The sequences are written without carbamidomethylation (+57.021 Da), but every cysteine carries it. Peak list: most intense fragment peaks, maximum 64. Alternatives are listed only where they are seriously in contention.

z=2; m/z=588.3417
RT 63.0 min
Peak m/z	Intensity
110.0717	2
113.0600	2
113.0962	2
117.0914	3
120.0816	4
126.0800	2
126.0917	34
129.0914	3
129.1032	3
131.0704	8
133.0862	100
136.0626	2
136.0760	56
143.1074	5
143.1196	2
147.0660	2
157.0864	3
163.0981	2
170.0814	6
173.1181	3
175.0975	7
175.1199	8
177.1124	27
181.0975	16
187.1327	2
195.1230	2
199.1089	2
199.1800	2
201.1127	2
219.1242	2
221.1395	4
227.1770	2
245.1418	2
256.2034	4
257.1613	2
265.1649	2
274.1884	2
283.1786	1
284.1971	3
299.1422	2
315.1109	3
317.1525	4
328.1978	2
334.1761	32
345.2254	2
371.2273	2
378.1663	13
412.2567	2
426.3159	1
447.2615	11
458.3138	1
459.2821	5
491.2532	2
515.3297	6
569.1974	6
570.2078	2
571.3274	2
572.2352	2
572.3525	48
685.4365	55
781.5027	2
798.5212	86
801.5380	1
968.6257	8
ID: YK(mal)LLGGLAVR (prob. 0.99)
Chemical formula: C54H90N14O15 | Calculated mass: 1174.6710 Da | Error: -1.8 ppm | Intensity explained: 46% | Bond coverage: 8 of 9 | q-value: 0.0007 | Taxon: Mus musculus | Order taken from the database: Y1-K2
Marked peaks: immonium Y at 136.0760, y1 at 175.1199, internal LL-CO at 199.1800, internal LL at 227.1770, y2-NH3 at 257.1613, y2 at 274.1884, internal LLG at 284.1971, y3-NH3 at 328.1978, y3 at 345.2254, b2 at 378.1663, y4 at 458.3138, b3 at 491.2532, y5 at 515.3297, y6 at 572.3525, y7 at 685.4365, y8 at 798.5212

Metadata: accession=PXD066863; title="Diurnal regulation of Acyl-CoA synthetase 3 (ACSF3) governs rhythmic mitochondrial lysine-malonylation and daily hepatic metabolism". Sample species: Mus musculus. The study asks how the mitochondrial enzyme ACSF3 drives daily rhythms of protein lysine malonylation and hepatic metabolism. Livers from control shRNA and Acsf3 knockdown mice were collected around the clock, spiked with a common heavy SILAC liver reference, and malonylated peptides were enriched and quantified. The proteins had been digested by trypsin. Fragmentation was carried out by HCD, with Orbitrap Exploris 480 as the instrument.